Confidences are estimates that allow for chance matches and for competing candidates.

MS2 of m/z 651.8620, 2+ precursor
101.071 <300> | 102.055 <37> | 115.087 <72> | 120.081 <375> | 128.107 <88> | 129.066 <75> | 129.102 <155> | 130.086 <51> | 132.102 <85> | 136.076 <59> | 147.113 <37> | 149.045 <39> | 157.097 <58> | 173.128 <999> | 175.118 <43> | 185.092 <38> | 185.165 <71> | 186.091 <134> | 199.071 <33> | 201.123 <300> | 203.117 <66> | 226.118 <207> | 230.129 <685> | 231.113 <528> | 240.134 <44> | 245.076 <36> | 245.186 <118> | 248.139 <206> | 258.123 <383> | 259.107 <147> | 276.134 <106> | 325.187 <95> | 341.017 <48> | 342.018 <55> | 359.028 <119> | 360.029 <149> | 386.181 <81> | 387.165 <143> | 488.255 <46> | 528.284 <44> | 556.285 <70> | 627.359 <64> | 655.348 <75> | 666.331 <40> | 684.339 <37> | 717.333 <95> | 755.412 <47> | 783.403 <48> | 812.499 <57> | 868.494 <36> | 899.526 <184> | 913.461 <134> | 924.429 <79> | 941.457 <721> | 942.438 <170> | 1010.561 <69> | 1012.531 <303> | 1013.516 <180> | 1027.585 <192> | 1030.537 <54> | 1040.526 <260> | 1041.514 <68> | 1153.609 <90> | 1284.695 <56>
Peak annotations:
132.102 → y1
245.186 → y2
812.499 → y7
899.526 → y8
1027.585 → y9
276.134 → b2
1010.561 → y9-NH3
258.123 → b2-H2O
259.107 → b2-NH3
386.181 → b3-H2O
387.165 → b3-NH3
717.333 → b6-NH3
941.457 → b8-H2O
942.438 → b8-NH3
1040.526 → b9-H2O
1041.514 → b9-NH3
1153.609 → b10-H2O
101.071 → a1
248.139 → a2
226.118 → internal PQ
325.187 → internal PQV
120.081 → imm F
Peptide: QFQSSRPQVIL
How sure: near certain
Other possibilities: none in contention
PTMs: none
Molecular formula: C58H95N17O17
Theoretical neutral mass: 1301.7092 Da
Explained intensity: 44%
Bond coverage: 5 of 10
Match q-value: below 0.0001
From protein: Mannose-6-phosphate isomerase family protein (BG04_3431, A0A0B6AD72)
Residues: 452-462
Measured neutral mass: 1301.709 Da

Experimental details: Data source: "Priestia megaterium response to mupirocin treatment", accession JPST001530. In terms of species, the sample is from Priestia megaterium NBRC 15308 = ATCC 14581. Conditions of this sample: strain: NBRC 15308 (ATCC 14581). Cleaved with trypsin. MS/MS acquired on Q Exactive.